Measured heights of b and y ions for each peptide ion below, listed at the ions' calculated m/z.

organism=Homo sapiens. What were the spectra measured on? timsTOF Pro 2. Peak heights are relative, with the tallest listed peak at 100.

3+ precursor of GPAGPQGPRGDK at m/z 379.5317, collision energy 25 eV
'283.140': 34 <b4>
'427.728': 44 <y8++>
'456.238': 35 <y9++>
'475.262': 34 <y4>
'491.757': 77 <y10++>
'572.315': 37 <y5>
'629.337': 100 <y6>
'757.395': 61 <y7>
'854.448': 79 <y8>
'875.448': 29 <b10>
'911.469': 7 <y9>
'982.506': 22 <y10>

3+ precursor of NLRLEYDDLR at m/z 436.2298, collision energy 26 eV
'288.203': 100 <y2>
'384.235': 53 <b3>
'403.230': 57 <y3>
'497.319': 7 <b4>
'518.257': 72 <y4>
'540.278': 86 <y8++>
'596.820': 48 <y9++>
'626.362': 31 <b5>
'681.320': 62 <y5>
'789.425': 7 <b6>
'810.363': 34 <y6>
'923.447': 36 <y7>
'1019.479': 25 <b8>

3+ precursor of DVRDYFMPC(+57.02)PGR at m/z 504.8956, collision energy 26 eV
'293.642': 99 <y5++>
'329.193': 72 <y3>
'486.231': 89 <b4>
'489.224': 55 <y4>
'586.277': 100 <y5>
'649.294': 44 <b5>
'649.792': 84 <y10++>
'717.317': 68 <y6>
'796.362': 99 <b6>
'927.403': 74 <b7>

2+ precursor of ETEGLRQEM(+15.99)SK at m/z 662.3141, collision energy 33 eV
'360.140': 75 <b3>
'381.180': 89 <y3>
'417.162': 41 <b4>
'638.281': 45 <y5>
'686.347': 68 <b6>
'794.383': 59 <y6>
'814.405': 43 <b7>
'943.448': 100 <b8>
'964.488': 57 <y8>
'1090.483': 20 <b9>
'1093.531': 54 <y9>

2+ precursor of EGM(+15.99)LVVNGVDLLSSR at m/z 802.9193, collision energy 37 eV
'334.107': 38 <b3>
'349.183': 63 <y3>
'447.191': 40 <b4>
'462.267': 100 <y4>
'546.259': 57 <b5>
'575.351': 57 <y5>
'645.328': 18 <b6>
'690.378': 55 <y6>
'759.371': 24 <b7>
'789.446': 38 <y7>
'816.392': 30 <b8>
'846.468': 30 <y8>
'915.460': 37 <b9>
'960.511': 70 <y9>
'1030.487': 28 <b10>
'1059.579': 78 <y10>
'1143.571': 38 <b11>
'1158.648': 16 <y11>
'1271.732': 15 <y12>

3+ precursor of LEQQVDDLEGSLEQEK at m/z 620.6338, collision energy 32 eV
'243.134': 19 <b2>
'323.674': 28 <y5++>
'367.190': 39 <y6++>
'371.193': 18 <b3>
'404.214': 28 <y3>
'460.222': 20 <y8++>
'499.251': 48 <b4>
'533.257': 46 <y4>
'574.278': 7 <y10++>
'598.320': 43 <b5>
'646.341': 34 <y5>
'681.325': 18 <y12++>
'713.346': 40 <b6>
'733.373': 40 <y6>
'790.394': 100 <y7>
'828.373': 70 <b7>
'919.437': 40 <y8>
'941.457': 3 <b8>
'1032.521': 5 <y9>
'1070.500': 11 <b9>
'1147.548': 8 <y10>
'1214.554': 28 <b11>
'1262.575': 11 <y11>